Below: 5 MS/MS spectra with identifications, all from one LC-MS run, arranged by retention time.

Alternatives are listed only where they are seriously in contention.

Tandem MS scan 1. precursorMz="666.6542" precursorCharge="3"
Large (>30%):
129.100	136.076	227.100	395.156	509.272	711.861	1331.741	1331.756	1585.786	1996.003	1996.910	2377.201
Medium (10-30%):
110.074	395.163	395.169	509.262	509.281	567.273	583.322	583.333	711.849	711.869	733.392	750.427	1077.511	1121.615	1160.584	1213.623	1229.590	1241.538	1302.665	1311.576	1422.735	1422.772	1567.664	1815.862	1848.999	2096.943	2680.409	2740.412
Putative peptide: EGPEYWDRNTQIYKAQ 0.90
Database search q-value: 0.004
Annotation:
509.272: y4
750.427: y6
1121.615: y9
1422.735: y11
711.861: y11^2+
1585.786: y12
733.392: y6-NH3
395.156: b4-H2O
136.076: imm. Y

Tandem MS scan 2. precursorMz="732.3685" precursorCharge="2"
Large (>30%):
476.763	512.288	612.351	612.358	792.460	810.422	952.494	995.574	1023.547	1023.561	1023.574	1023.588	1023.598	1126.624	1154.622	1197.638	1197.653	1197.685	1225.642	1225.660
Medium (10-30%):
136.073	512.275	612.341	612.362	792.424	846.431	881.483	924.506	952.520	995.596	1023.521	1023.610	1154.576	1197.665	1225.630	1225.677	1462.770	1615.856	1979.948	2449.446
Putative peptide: RVINEPTAAAMAYG 0.90
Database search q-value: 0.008
Annotation:
612.351: b5
881.483: b8
952.520: b9
476.763: b9^2+
1023.561: b10
512.288: b10^2+
1154.576: b11
1225.630: b12
792.424: b7-H2O
995.574: a10
1197.638: a12
136.073: imm. Y

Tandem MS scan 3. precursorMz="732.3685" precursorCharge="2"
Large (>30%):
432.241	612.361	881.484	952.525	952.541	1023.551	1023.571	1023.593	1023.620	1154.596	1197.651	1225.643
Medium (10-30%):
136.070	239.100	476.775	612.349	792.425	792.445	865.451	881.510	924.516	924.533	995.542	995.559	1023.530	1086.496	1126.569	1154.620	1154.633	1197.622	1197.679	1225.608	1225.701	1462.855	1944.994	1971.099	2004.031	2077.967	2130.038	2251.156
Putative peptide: RVINEPTAAAMAYG 0.90
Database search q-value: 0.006
Annotation:
239.100: y2
612.349: b5
881.484: b8
952.525: b9
476.775: b9^2+
1023.551: b10
1154.596: b11
1225.643: b12
792.445: b7-H2O
432.241: b8-H2O^2+
924.533: a9
995.559: a10
1197.651: a12

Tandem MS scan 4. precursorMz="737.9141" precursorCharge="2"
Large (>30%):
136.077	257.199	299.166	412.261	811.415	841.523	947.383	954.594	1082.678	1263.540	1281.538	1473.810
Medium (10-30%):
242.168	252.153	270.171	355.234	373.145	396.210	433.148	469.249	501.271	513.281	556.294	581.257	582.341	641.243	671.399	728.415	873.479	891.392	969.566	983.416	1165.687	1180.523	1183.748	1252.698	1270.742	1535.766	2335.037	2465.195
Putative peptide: IKLGSTAIGIQTSEG 0.90
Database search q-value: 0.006
Annotation:
671.399: b7
841.523: b9
954.594: b10
1082.678: b11
1183.748: b12
1270.742: b13
582.341: b6-H2O
412.261: b9-H2O^2+
1165.687: b12-H2O
1252.698: b13-H2O
355.234: int. AIGI

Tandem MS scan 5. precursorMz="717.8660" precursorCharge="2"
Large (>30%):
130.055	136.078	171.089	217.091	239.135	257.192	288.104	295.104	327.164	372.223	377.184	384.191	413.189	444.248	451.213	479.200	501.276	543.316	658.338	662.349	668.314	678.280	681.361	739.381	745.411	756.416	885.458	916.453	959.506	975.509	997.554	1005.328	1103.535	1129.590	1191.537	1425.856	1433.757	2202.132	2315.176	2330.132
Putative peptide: TDKVVIGMDVAASE 0.90
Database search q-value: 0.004
Annotation:
444.248: b4
543.316: b5
959.506: b9
1129.590: b11
130.055: y1-H2O
658.338: y13-H2O^2+
327.164: b3-H2O

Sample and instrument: Sample species: Homo sapiens. Recorded for this sample: run type: fraction series; strain: IHW09013; material: HLA-homozygous B lymphoblastoid cells; medium: RPMI with 15% fetal bovine serum and sodium pyruvate; extract: HLA-DQ-bound peptides (SPVL3 antibody affinity eluate); fraction: RP-HPLC fraction 20. These are peptides measured without any protease digest. The measurements were made on TripleTOF 5600.